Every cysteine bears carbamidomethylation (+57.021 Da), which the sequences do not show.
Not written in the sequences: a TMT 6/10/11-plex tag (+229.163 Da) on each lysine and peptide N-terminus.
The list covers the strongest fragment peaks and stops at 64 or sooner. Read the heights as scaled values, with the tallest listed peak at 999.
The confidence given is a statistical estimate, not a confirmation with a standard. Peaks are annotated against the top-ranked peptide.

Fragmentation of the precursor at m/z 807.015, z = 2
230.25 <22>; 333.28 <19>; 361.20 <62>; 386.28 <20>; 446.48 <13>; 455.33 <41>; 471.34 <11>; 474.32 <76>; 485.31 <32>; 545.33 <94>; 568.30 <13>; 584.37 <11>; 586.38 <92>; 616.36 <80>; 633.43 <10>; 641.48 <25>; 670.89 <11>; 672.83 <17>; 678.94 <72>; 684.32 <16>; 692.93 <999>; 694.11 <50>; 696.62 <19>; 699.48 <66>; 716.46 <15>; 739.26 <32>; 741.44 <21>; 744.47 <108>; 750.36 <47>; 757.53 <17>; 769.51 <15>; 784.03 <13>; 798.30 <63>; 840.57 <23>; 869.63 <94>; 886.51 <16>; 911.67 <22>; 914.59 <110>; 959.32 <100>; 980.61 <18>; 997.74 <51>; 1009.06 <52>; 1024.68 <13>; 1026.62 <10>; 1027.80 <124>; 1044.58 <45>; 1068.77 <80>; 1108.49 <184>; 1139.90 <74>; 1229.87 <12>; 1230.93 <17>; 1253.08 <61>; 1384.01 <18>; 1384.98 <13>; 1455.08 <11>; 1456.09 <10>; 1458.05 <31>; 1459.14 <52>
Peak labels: 586.38 is y3, 699.48 is y4, 869.63 is y6, 997.74 is y7, 1068.77 is y8, 1139.90 is y9, 361.20 is b1, 474.32 is b2, 545.33 is b3, 616.36 is b4, 744.47 is b5, 914.59 is b7, 1027.80 is b8, 692.93 is b9(2+), 333.28 is a1
Potential peptides:
  MLAAQGLIKPI | firm
Modifications: only the fixed ones; Matched intensity: 62%; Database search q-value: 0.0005; Organism: Paratrimastix pyriformis

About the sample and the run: The sample was sourced from Paratrimastix pyriformis. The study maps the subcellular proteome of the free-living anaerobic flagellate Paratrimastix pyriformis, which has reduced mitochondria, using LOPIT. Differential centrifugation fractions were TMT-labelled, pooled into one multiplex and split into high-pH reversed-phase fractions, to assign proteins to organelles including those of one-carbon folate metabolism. Sample details: material: cells; tmt channels: differential centrifugation subcellular fractions (LOPIT). Digestion was done with trypsin. These are CID spectra acquired on Orbitrap Fusion. Low-resolution MS/MS; allow 0.5 m/z on fragment masses.